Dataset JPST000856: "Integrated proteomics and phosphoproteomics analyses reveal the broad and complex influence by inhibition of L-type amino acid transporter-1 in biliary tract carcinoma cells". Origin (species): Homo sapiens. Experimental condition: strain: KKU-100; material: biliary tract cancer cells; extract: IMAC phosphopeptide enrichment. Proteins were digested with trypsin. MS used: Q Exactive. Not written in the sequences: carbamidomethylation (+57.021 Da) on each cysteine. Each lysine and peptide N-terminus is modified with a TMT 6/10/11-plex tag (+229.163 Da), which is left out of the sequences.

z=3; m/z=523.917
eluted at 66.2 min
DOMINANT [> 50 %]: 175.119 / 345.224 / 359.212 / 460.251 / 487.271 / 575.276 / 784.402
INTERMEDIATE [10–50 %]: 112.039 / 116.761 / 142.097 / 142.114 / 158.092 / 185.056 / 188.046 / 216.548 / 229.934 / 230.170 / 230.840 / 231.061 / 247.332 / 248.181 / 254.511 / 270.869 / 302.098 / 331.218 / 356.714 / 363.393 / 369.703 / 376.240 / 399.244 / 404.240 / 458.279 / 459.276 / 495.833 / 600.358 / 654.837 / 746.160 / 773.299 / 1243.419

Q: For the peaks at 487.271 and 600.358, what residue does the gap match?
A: Delta = 113.087; match: leucine or isoleucine (L/I) (residue mass 113.084).

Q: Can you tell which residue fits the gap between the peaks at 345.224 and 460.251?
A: A gap of 115.027 fits aspartate (D), residue mass 115.027.

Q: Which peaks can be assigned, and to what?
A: 175.12 (y1 +R); 345.22 (y3 +AV); 460.25 (y4 +D); 575.28 (y5 +D); 359.21 (b1 +E); 487.27 (b2 +Q); 600.36 (b3 +I); 158.09 (y1-17); 784.40 (b5-98); 331.22 (a1); 459.28 (a2); 231.06 (internal DD); 302.10 (internal DDA); 230.17 (whole tag)

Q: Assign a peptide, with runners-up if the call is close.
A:
1. EQIS(ph)DIDDAVR [99%]

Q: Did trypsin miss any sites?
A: It has none.

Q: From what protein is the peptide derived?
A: Activated RNA polymerase II transcriptional coactivator p15 (SUB1, P53999), residues 115 to 125.

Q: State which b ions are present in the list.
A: b1, b2 and b3.

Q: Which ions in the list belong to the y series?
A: y1, y3, y4 and y5.